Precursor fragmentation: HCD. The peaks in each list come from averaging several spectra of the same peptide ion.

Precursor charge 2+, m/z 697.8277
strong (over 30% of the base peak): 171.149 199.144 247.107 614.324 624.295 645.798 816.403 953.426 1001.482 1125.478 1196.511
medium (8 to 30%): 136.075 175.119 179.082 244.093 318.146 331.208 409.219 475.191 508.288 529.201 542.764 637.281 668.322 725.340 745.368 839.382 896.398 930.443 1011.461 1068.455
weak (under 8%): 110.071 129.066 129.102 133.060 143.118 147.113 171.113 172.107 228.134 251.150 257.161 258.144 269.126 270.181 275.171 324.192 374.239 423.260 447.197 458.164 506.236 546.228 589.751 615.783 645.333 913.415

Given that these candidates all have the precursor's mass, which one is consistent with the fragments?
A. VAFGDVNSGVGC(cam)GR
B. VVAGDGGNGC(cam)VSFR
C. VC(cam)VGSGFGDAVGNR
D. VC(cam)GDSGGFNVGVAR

Answer: B, VVAGDGGNGC(cam)VSFR. The counts of b and y ions that match are 2 for A, 13 for B, 1 for C and 1 for D.

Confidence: confident
Peak identities:
- AG internal, 129.066
- VA-CO internal, 143.118
- VA internal, 171.113
- a2, 171.149
- y1, 175.119
- b2, 199.144
- VAG internal, 228.134
- AGD internal, 244.093
- b3, 270.181
- y3, 409.219
- y4, 508.288
- y12-H2O^2, 589.751
- y5, 668.322
- y6, 725.340
- y7, 839.382
- y8, 896.398
- y9, 953.426
- y10, 1068.455
- y11, 1125.478
- y12, 1196.511